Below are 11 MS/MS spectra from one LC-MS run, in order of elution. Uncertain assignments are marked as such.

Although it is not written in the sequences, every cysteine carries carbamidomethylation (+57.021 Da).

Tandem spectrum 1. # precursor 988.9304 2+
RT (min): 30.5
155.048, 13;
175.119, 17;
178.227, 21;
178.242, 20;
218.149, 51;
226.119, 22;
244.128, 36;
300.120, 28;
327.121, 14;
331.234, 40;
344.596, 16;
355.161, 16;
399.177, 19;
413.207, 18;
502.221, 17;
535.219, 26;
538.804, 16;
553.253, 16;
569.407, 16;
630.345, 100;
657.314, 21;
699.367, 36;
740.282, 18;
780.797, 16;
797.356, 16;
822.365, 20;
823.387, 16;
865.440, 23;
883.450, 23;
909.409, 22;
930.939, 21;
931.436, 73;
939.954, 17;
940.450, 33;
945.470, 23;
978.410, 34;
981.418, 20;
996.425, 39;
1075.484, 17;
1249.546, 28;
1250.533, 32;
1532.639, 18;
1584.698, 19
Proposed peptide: KDSFSQESSPSS(ph)PSDLAK (confidence 85%); or KDSFSQESSPS(ph)SPSDLAK (confidence 5%)
The peaks do not settle the modification site.
Calculated mass: 1975.8412 Da
Explained intensity: 53%
Measured neutral mass: 1975.846 Da
Residues the ladder does not order: K1-D2, S3-E7, P10-S11, P13-D15, A17-K18
Fragment annotation (first sequence):
mz,ion
218.149,y2
226.119,b2-H2O
244.128,b2
300.120,int PSD
331.234,y3
630.345,y6
699.367,y7-H3PO4
797.356,y7
822.365,b7
883.450,y9-H3PO4
909.409,b8
939.954,precursor-H3PO4++
940.450,precursor-H3PO4++ M+1
978.410,b9-H2O
981.418,y9
996.425,b9
1075.484,b10-H2O
1249.546,b12-H3PO4

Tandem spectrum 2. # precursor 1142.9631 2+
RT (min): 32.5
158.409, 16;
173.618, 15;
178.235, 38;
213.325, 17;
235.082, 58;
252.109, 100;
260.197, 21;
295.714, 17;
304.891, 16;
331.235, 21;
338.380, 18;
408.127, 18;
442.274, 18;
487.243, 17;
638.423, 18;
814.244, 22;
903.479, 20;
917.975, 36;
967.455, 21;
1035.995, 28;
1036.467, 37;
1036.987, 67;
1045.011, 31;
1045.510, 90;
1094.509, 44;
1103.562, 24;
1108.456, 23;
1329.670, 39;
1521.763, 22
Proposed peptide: NHPGS(ph)DTS(ph)PEAEASSGGGGVALK (confidence 55%); or NHPGSDT(ph)S(ph)PEAEASSGGGGVALK (confidence 25%); or NHPGS(ph)DT(ph)SPEAEASSGGGGVALK (confidence 10%)
The peaks do not settle the modification site.
Measured neutral mass: 2283.912 Da
Fragment annotation (first sequence):
mz,ion
235.082,b2-NH3
252.109,b2
260.197,y2
331.235,y3
903.479,y11
1103.562,y13
1329.670,y15

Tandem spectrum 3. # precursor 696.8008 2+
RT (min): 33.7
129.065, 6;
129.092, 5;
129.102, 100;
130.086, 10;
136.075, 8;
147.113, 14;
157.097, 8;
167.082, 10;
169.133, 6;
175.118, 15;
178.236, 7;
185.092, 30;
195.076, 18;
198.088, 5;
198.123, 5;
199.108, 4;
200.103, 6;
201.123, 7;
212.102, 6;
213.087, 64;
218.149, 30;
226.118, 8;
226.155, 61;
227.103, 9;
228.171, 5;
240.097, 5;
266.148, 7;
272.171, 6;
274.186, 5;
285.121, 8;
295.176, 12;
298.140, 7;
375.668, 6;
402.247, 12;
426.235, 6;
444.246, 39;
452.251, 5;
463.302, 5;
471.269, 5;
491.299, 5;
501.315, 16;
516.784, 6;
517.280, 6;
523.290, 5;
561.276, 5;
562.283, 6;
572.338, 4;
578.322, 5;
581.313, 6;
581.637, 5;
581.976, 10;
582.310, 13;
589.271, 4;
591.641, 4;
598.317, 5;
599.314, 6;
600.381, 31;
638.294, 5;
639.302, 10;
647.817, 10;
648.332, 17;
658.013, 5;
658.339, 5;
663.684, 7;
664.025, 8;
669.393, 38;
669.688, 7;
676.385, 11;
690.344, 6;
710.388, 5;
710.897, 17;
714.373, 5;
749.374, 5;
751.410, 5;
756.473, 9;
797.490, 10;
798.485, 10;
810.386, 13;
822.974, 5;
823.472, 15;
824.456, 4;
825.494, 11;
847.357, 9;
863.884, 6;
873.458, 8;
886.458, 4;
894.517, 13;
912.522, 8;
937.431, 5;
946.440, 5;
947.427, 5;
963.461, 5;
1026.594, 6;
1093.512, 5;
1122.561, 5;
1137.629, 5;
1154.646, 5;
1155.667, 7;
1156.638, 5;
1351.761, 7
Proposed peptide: GAS(ph)SSS(ph)GVVVQVR (confidence 45%); or GASS(ph)SS(ph)GVVVQVR (confidence 20%); or GAS(ph)SS(ph)SGVVVQVR (confidence 10%); or GASS(ph)S(ph)SGVVVQVR (confidence 5%); or none of these (confidence 20%)
The peaks do not settle the modification site.
Measured neutral mass: 1391.587 Da
Fragment annotation (first sequence):
mz,ion
129.065,b2
175.118,y1
198.088,b3-H3PO4
274.186,y2
285.121,b4-H3PO4
402.247,y3
501.315,y4
600.381,y5
647.817,precursor-H3PO4++
756.473,y7
825.494,y8-H3PO4
912.522,y9-H3PO4

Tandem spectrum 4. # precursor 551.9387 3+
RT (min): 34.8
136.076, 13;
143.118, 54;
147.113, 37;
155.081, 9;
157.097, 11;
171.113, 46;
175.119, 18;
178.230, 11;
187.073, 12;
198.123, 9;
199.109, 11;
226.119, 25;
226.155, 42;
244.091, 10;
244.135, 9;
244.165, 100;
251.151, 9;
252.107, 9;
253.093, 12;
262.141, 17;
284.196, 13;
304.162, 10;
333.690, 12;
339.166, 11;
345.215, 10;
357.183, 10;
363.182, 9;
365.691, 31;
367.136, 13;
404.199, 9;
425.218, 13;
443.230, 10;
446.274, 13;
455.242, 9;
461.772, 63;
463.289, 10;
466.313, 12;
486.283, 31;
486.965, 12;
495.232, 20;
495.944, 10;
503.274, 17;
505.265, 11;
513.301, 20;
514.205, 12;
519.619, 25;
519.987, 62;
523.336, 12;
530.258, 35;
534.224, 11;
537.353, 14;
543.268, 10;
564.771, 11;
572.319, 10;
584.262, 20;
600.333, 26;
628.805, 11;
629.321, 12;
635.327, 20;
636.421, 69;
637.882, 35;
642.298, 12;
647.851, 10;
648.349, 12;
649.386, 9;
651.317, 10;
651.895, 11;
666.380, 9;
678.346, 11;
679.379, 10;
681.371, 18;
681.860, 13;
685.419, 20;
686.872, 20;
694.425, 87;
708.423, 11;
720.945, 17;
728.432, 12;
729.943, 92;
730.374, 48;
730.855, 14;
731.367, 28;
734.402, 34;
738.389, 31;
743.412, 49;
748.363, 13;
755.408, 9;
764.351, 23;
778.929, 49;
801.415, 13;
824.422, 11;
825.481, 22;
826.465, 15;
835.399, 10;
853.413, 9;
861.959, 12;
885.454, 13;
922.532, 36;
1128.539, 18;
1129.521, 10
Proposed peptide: RIS(ph)FPTAAPQKDDK (confidence 90%)
Calculated mass: 1652.7923 Da
Explained intensity: 15%
Measured neutral mass: 1652.794 Da
Residues the ladder does not order: R1-F4, P5-A7, P9-Q10, K11-D12
Fragment annotation:
mz,ion
147.113,y1
244.135,y2-H2O
262.141,y2
357.183,y6-NH3++
365.691,y6++
486.283,b4-H3PO4
505.265,y4
584.262,b4
647.851,b12-H3PO4++
648.349,b12-H3PO4++ M+1
730.374,y6
764.351,b6-H2O
801.415,y7
826.465,b8-H3PO4
835.399,b7-H2O
853.413,b7

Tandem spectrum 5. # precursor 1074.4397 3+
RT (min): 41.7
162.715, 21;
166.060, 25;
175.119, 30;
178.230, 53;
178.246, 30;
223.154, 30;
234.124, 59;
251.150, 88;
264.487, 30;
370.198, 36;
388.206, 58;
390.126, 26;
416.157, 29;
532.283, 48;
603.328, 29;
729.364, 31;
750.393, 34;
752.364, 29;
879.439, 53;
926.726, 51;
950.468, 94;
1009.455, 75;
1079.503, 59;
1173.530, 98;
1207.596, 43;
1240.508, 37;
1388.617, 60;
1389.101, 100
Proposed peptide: LHHYDERS(ph)DGES(ph)DSPEKEAEFAPYPR (confidence 30%); or LHHYDERS(ph)DGESDS(ph)PEKEAEFAPYPR (confidence 30%); or LHHYDERSDGES(ph)DS(ph)PEKEAEFAPYPR (confidence 25%); or none of these (confidence 15%)
The peaks do not settle the modification site.
Measured neutral mass: 3220.297 Da
Fragment annotation (first sequence):
mz,ion
175.119,y1
223.154,a2
251.150,b2
370.198,b3-H2O
388.206,b3
416.157,int HYD
532.283,y4
603.328,y5
750.393,y6
752.364,y13-NH3++
879.439,y7
950.468,y8
1079.503,y9
1207.596,y10

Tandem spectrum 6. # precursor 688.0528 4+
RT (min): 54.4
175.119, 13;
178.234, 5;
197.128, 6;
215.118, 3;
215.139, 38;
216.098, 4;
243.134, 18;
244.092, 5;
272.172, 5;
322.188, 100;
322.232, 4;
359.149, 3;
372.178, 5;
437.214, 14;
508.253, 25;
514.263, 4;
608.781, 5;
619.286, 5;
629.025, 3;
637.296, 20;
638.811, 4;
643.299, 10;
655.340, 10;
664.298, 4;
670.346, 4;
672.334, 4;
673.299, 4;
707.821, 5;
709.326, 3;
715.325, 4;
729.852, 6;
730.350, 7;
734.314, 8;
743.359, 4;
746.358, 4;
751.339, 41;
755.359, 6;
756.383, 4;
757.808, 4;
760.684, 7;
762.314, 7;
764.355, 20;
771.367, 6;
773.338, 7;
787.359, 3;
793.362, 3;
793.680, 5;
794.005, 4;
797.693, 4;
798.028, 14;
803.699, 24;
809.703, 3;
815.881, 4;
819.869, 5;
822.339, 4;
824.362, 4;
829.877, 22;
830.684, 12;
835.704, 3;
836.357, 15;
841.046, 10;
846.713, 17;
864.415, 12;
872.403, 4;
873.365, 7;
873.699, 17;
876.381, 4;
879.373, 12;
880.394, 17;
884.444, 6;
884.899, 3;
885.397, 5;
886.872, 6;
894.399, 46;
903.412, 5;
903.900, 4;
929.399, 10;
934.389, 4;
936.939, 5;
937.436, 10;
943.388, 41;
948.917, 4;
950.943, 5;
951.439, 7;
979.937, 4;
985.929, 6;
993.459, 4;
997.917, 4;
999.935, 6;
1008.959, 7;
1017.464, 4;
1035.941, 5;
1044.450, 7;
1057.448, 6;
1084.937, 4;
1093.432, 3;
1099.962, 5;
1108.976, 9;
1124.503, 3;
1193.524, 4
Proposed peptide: LEELRDGAESSRDS(ph)MEINEADFR (confidence 85%); or LEELRDGAES(ph)SRDSMEINEADFR (confidence 5%); or LEELRDGAESS(ph)RDSMEINEADFR (confidence 5%)
The peaks do not settle the modification site.
Calculated mass: 2748.1698 Da
Explained intensity: 57%
Measured neutral mass: 2748.182 Da
Residues the ladder does not order: L4-D6, G7-A8, E9-R12
Fragment annotation (first sequence):
mz,ion
175.119,y1
215.139,a2
216.098,int NE-CO
243.134,b2
244.092,int NE
322.188,y2
372.178,b3
437.214,y3
508.253,y4
514.263,int ELRD
619.286,y5-H2O
637.296,y5
672.334,b12++
729.852,b13++
730.350,b13++ M+1
734.314,y6-NH3
751.339,y6
756.383,b6
764.355,b14-H3PO4++
819.869,y14-H3PO4++
829.877,b15-H3PO4++
836.357,y21+++
864.415,y7
879.373,y22+++
884.444,b8
894.399,b16-H3PO4++
934.389,b16-H2O++
943.388,b16++
950.943,b17-H3PO4++
951.439,b17-H3PO4++ M+1
993.459,y8
999.935,b17++
1124.503,y9
1193.524,y10-H3PO4

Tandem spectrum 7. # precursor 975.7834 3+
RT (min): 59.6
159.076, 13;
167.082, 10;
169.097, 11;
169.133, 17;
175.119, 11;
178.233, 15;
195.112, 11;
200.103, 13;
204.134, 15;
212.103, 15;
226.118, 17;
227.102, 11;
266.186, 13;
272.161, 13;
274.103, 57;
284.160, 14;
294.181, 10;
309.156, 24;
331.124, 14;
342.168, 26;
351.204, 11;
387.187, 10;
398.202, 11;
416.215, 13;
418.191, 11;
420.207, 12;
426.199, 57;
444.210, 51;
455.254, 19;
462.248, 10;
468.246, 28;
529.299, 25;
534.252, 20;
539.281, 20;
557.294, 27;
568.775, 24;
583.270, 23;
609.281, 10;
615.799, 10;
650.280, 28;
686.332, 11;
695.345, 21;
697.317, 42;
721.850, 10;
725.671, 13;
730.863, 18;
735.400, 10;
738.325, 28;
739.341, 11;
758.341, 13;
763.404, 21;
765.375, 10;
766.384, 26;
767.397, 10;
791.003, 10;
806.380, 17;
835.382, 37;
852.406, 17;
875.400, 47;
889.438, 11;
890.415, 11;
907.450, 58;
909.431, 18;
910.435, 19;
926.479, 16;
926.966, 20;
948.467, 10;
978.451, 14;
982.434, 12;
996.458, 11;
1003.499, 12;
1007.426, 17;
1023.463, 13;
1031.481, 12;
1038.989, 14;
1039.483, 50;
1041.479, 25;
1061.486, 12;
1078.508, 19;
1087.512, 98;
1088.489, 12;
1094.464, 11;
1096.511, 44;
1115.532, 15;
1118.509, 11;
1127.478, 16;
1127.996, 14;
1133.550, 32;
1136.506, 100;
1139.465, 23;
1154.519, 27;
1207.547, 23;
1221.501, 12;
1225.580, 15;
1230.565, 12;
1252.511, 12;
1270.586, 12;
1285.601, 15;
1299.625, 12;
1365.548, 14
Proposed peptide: TSLPQHVM(ox)EPPVGAAAAGTSGSS(ph)LDSFSK (confidence 80%); or TSLPQHVM(ox)EPPVGAAAAGTSGS(ph)SLDSFSK (confidence 15%)
The peaks do not settle the modification site.
Measured neutral mass: 2924.328 Da
Fragment annotation (first sequence):
mz,ion
200.103,int GAA
284.160,b3-H2O
294.181,int PPV
351.204,int PPVG
462.248,int PQHV
468.246,y4
568.775,b10++
583.270,y5
609.281,int PQHVM(ox)
686.332,b13-H2O++
695.345,b13++
721.850,b14-H2O++
730.863,b14++
738.325,int PQHVM(ox)E
763.404,b7
765.375,y7-H3PO4
766.384,b15++
852.406,y8-H3PO4
875.400,y26+++
907.450,b19-H2O++
909.431,y9-H3PO4
910.435,b8
996.458,y10-H3PO4
1039.483,b9
1154.519,y12-H3PO4
1225.580,y13-H3PO4
1252.511,y12

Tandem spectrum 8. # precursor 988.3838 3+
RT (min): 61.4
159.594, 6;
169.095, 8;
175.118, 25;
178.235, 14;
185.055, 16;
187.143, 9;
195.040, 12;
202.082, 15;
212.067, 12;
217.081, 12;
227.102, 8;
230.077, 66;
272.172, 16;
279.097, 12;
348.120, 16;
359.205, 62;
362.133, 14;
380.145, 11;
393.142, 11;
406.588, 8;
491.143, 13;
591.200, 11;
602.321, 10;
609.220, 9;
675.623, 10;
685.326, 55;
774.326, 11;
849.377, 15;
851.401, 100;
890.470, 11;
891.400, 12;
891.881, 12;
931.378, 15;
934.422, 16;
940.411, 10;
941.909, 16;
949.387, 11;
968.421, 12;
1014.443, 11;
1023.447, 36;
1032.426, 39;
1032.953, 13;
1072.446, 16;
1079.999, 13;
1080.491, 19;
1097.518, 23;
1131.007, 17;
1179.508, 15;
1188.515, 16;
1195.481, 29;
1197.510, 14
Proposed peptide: DNYDTIYTGCDMDRLT(ph)PS(ph)PNDSPR (confidence 90%)
Calculated mass: 2962.1188 Da
Explained intensity: 57%
Measured neutral mass: 2962.130 Da
Residues the ladder does not order: D1-N2, D4-T5, I6-T16, P17-S18, P19-D21
Fragment annotation:
mz,ion
175.118,y1
202.082,a2
212.067,b2-H2O
217.081,int DT
230.077,b2
272.172,y2
279.097,int YD
359.205,y3
362.133,int YDT-H2O
380.145,int YDT
393.142,b3
491.143,b4-NH3
591.200,b5-H2O
609.220,b5
685.326,y6
774.326,y13-H3PO4++
851.401,y8-H3PO4
931.378,y8-H2O
949.387,y8
1032.426,y9-H3PO4
1072.446,y18-H3PO4++
1179.508,y20-H3PO4++

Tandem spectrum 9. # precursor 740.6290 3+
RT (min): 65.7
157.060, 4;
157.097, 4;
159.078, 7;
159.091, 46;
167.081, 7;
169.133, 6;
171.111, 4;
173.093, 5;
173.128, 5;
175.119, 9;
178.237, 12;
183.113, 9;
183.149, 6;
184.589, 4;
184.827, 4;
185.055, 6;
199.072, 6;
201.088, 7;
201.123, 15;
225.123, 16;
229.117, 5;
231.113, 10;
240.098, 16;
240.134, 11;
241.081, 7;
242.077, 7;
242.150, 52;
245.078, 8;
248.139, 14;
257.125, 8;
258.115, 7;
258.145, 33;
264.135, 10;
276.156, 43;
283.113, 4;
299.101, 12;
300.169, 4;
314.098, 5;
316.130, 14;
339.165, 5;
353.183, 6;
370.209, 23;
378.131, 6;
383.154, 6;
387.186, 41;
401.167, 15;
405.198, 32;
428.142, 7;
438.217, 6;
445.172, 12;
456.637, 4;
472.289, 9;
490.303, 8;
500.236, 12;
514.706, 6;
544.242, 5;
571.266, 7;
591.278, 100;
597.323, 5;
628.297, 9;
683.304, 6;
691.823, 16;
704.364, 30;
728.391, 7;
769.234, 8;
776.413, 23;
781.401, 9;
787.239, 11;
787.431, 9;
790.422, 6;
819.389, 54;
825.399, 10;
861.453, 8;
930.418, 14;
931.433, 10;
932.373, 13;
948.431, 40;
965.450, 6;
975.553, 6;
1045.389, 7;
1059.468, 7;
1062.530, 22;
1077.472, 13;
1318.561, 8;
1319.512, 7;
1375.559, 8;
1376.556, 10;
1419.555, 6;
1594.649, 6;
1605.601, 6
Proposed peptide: IQQFDDGGS(ph)DEEDIWEEK (confidence 99%)
Calculated mass: 2218.8580 Da
Explained intensity: 56%
Measured neutral mass: 2218.865 Da
Residues the ladder does not order: I1-Q2, F4-D10, E17-K18
Fragment annotation:
mz,ion
159.091,imm W
201.123,int DI-CO
225.123,b2-NH3
229.117,int DI
242.150,b2
245.078,int DE
257.125,int QQ
258.145,y2-H2O
276.156,y2
300.169,int IW
316.130,int WE
353.183,b3-NH3
370.209,b3
378.131,int FDD
387.186,y3-H2O
405.198,y3
445.172,int WEE
544.242,int EDIW
591.278,y4
704.364,y5
819.389,y6
930.418,y7-H2O
948.431,y7
1045.389,y17-NH3++
1059.468,y8-H2O
1077.472,y8
1375.559,y12-H3PO4
1376.556,y12-H3PO4 M+1

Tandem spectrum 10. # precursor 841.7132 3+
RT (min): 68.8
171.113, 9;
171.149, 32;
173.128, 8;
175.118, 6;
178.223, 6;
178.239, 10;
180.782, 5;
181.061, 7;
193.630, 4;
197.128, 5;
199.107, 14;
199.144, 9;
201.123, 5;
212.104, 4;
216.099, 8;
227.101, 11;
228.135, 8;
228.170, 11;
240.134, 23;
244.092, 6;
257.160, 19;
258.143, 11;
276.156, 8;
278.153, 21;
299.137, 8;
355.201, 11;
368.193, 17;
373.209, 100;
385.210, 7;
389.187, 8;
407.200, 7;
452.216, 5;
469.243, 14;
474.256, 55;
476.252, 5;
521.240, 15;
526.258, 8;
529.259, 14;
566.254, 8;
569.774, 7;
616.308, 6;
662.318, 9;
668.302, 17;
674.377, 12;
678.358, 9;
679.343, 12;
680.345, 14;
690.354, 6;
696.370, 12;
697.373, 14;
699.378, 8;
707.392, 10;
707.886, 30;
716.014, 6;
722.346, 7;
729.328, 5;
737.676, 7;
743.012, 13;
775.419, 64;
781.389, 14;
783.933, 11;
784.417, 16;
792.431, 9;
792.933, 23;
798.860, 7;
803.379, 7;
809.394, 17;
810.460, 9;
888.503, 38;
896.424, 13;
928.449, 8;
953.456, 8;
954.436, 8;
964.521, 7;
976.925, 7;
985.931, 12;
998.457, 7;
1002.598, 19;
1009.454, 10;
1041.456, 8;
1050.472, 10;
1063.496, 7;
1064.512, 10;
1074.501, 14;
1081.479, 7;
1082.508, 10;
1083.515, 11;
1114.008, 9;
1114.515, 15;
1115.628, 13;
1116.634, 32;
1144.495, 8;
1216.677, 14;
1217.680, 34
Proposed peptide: VVKEDGVMS(ph)PEKTM(ox)DIFNEMK (confidence 60%); or VVKEDGVM(ox)S(ph)PEKTMDIFNEMK (confidence 15%); or VVKEDGVMSPEKT(ph)M(ox)DIFNEMK (confidence 10%)
The peaks do not settle the modification site.
Measured neutral mass: 2522.118 Da
Fragment annotation (first sequence):
mz,ion
171.149,a2
199.144,b2
278.153,y2
355.201,b7-H2O++
389.187,y3-H2O
407.200,y3
521.240,y4
668.302,y5
781.389,y6
896.424,y7
976.925,y16++
1050.472,b18-NH3++
1074.501,b19-H3PO4++
1114.008,y19-H3PO4++
1114.515,y19-H3PO4++ M+1
1144.495,y9

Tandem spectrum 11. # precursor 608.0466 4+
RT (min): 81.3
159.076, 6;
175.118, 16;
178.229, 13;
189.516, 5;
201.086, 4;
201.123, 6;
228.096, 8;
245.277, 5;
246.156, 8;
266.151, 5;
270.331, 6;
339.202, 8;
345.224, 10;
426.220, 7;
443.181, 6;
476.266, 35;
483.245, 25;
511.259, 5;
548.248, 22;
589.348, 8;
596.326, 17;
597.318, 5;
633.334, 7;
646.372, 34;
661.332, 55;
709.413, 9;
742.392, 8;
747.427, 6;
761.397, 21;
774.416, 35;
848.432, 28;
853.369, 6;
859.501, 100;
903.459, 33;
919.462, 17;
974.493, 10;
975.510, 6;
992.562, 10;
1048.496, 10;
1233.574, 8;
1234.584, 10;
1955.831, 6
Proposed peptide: SASAEAANEIHY(ph)IPSVLIGGHGR (confidence 45%); or SAS(ph)AEAANEIHYIPSVLIGGHGR (confidence 35%); or none of these (confidence 20%)
The peaks do not settle the modification site.
Measured neutral mass: 2428.157 Da
Fragment annotation (first sequence):
mz,ion
159.076,b2
175.118,y1
228.096,b3-H2O
426.220,y4
483.245,y5
596.326,y6
709.413,y7
992.562,y10
1048.496,y19-NH3++
Probably co-isolated: RFDEILEASDGIMVAR [z=3] - y2 246.156, y3 345.224, y4 476.266, b4 548.248, y5 589.348, y6 646.372, b5 661.332, y7 761.397, b6 774.416, y8 848.432, b7 903.459, y9 919.462, b8 974.493, b11 1233.574

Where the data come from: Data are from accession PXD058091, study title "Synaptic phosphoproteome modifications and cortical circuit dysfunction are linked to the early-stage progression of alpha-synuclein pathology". Sample source (organism): Mus musculus. Sample conditions: strain: C57; material: sensorimotor cortex homogenate; treatment: alpha-synuclein preformed fibrils; time: 3 months post-injection; extract: phosphopeptide enrichment (PolyMAC). The digesting enzyme was trypsin. Instrument and fragmentation method: Orbitrap Fusion Lumos, HCD.